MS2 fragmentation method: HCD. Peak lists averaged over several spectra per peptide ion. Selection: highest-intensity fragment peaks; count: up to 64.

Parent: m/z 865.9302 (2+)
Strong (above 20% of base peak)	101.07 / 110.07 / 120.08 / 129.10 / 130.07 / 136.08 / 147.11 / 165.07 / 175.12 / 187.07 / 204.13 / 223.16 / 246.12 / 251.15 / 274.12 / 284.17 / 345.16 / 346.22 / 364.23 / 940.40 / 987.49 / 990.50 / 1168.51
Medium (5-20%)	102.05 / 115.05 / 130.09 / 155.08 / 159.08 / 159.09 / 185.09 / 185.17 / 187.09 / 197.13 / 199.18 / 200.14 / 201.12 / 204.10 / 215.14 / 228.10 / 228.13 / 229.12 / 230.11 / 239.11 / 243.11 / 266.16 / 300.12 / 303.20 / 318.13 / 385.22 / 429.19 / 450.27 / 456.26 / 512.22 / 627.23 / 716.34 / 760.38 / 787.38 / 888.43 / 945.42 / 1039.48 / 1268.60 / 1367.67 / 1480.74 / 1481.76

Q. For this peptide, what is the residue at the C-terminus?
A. K = lysine.

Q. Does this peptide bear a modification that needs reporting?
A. No, none.

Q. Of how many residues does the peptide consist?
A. Its length is 16 residues.

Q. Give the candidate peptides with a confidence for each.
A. SWAATQVVTAMEATHK (confidence 0.99)

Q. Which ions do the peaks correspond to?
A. imm Q 101.07 | imm E 102.05 | imm H 110.07 | y_1-H2O 129.10 | y_1-NH3 130.09 | y_1 147.11 | imm W 159.09 | a_2 246.12 | y_2-H2O 266.16 | b_2 274.12 | y_2 284.17 | b_3 345.16 | y_3 385.22 | y_4 456.26 | y_6 716.34 | y_7 787.38 | y_8 888.43 | y_9 987.49

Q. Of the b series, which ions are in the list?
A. b2 and b3.

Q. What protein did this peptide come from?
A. Xylose isomerase (xylA, P00944), residues 164 to 179.